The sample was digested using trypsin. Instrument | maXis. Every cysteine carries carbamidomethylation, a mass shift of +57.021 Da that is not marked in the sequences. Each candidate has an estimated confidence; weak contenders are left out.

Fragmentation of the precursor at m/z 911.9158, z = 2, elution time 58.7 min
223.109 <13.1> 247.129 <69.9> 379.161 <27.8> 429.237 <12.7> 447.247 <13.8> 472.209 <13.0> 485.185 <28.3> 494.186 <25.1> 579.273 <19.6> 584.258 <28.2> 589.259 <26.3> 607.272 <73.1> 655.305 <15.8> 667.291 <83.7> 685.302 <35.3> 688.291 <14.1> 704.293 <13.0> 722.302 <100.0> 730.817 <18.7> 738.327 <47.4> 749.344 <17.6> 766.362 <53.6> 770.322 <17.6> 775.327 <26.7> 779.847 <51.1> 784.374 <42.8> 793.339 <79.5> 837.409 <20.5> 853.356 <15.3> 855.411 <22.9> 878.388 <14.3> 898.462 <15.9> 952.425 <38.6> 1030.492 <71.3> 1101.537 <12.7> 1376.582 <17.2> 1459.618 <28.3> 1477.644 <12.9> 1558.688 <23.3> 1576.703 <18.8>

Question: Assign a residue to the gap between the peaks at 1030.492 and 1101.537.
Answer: Gap 71.045: alanine (A), residue mass 71.037.

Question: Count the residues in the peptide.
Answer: The peptide has 16 residues.

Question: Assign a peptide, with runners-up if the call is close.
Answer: SYQDLDAPEEEVTVID, probability 0.99

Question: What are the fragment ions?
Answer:
| m/z | ion |
|---|---|
| 223.109 | a2 |
| 247.129 | y2 |
| 379.161 | b3 |
| 429.237 | y4-H2O |
| 447.247 | y4 |
| 494.186 | b4 |
| 584.258 | int. PEEEV |
| 589.259 | b5-H2O |
| 607.272 | b5 |
| 685.302 | int. PEEEVT |
| 704.293 | b6-H2O |
| 722.302 | b6 |
| 775.327 | b7-H2O |
| 793.339 | b7 |
| 1030.492 | y9 |
| 1101.537 | y10 |
| 1376.582 | b12 |
| 1459.618 | b13-H2O |
| 1477.644 | b13 |
| 1558.688 | b14-H2O |
| 1576.703 | b14 |

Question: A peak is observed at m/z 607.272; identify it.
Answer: It is b5 at m/z 607.272: the first 5 residues (SYQDL), charge 1+.

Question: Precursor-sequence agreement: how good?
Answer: The error is +0.8 ppm, given a calculated m/z of 911.9151.

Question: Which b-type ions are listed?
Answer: b3, b4, b5, b6, b7, b12, b13 and b14.

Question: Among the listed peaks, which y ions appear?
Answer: y2, y4, y9 and y10.